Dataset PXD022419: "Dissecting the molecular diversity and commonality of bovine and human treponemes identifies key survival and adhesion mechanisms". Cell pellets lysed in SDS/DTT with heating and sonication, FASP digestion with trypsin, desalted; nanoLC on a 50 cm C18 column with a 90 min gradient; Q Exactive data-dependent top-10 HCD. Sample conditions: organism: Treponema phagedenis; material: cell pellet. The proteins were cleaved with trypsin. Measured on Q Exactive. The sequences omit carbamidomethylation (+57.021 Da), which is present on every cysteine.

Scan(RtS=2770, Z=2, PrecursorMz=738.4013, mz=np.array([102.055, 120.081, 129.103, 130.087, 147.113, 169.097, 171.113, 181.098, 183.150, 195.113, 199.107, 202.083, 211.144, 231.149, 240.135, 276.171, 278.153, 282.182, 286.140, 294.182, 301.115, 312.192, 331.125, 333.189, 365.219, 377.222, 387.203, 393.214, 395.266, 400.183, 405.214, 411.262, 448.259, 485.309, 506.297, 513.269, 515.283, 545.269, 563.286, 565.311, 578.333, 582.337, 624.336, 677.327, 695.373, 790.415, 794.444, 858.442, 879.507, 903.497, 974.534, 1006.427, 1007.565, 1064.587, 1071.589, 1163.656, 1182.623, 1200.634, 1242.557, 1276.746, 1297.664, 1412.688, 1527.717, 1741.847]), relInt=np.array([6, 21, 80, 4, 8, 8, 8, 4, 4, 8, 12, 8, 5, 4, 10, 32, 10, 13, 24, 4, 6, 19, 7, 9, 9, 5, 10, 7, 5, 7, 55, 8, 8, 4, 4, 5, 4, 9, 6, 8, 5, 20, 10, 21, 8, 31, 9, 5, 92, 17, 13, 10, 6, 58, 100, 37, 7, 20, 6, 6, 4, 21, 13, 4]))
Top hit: FKEPAIINDAVMK (prob. 99%)
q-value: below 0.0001; Protein: Acetate kinase (ackA, A0A0B7H073); Residues: 99-111; Precursor neutral mass: 1474.788 Da
Assignments:
* 147.113 = y1
* 278.153 = y2
* 377.222 = y3
* 448.259 = y4
* 563.286 = y5
* 677.327 = y6
* 790.415 = y7
* 903.497 = y8
* 974.534 = y9
* 1071.589 = y10
* 1200.634 = y11
* 276.171 = b2
* 405.214 = b3
* 129.103 = y1-H2O
* 130.087 = y1-NH3
* 1182.623 = y11-H2O
* 387.203 = b3-H2O
* 282.182 = internal-PAI
* 286.140 = internal-DAV
* 301.115 = internal-NDA
* 395.266 = internal-PAII
* 400.183 = internal-NDAV
* 624.336 = internal-PAIIND
* 102.055 = Imm-E
* 120.081 = Imm-F
Likely interfering peptide: TPIVGQPSIPGGPVR (2+), giving b2 199.107, b3 312.192, b4 411.262, y6 582.337, y9 879.507, y10 1007.565, y11 1064.587, y12 1163.656, y13 1276.746